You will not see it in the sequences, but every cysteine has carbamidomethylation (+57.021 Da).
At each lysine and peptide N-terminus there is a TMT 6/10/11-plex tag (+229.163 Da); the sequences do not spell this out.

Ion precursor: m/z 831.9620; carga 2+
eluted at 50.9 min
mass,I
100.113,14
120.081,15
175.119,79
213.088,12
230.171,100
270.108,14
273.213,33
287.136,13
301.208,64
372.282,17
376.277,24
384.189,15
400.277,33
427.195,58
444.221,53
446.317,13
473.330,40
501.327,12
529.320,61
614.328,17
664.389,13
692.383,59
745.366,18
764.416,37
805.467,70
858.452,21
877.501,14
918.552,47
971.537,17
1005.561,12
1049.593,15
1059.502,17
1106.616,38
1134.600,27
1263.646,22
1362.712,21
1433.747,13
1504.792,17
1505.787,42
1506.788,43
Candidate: AVEYLLMGIPGDR
Certainty: firm
Modified residues: only the fixed ones | Molecular formula: C72[13C]4H124N17[15N]O21S | Mass error: +4.9 ppm | Share of listed intensity explained: 73% | Bonds covered: 10 of 12 | Protein: UV excision repair protein RAD23 homolog B (RAD23B, P54727)
Assigned peaks: 175.12 y1, 230.17 cleaved tag, 270.11 int. PGD, 273.21 a1, 301.21 b1, 372.28 a2, 400.28 b2, 427.20 y4-NH3, 444.22 y4, 501.33 a3, 529.32 b3, 614.33 y6, 664.39 a4, 692.38 b4, 745.37 y7, 805.47 b5, 858.45 y8, 918.55 b6, 971.54 y9, 1049.59 b7, 1106.62 b8, 1134.60 y10, 1263.65 y11, 1362.71 y12

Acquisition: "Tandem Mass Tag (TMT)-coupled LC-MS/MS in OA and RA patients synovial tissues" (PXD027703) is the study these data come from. This sample is of Homo sapiens origin. Proteolytic enzyme: trypsin. These are HCD spectra acquired on Q Exactive.